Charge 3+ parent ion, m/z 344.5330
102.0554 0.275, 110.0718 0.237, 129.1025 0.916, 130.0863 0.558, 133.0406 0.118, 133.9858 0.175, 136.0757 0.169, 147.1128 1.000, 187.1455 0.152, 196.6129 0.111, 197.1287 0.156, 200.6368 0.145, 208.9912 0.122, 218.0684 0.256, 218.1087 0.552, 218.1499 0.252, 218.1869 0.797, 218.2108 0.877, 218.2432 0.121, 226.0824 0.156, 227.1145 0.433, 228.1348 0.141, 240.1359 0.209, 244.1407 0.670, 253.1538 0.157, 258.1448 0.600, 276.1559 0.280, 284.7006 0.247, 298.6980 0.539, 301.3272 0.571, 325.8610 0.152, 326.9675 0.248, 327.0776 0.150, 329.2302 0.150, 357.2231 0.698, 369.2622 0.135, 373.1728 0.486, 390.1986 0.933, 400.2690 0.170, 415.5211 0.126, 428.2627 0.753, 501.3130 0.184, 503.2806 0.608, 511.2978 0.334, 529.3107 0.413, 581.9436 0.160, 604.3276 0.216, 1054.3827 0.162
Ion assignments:
102.06 imm E
129.10 y1-H2O
130.09 y1-NH3
147.11 y1
227.11 b2-NH3
228.13 internal-LN
244.14 b2
258.14 y2-H2O
276.16 y2
329.23 a3
357.22 b3
373.17 y3-NH3
390.20 y3
400.27 a4
428.26 b4
501.31 a5
503.28 y4
511.30 b5-H2O
529.31 b5
604.33 y5
Plausible peptides:
#1 SRLATLNEK, 99%
Modifications: none; Bond coverage: 7 of 8; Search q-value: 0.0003; Precursor neutral mass: 1030.577 Da

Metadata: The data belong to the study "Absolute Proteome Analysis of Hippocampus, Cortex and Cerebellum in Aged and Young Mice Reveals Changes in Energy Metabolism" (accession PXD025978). The sample under study is from Mus musculus. The sample: strain: C57BL/10J; extract: SDS lysate, MED FASP LysC and trypsin digest. Protein cleavage by trypsin. Run on Q Exactive HF, fragmented with HCD.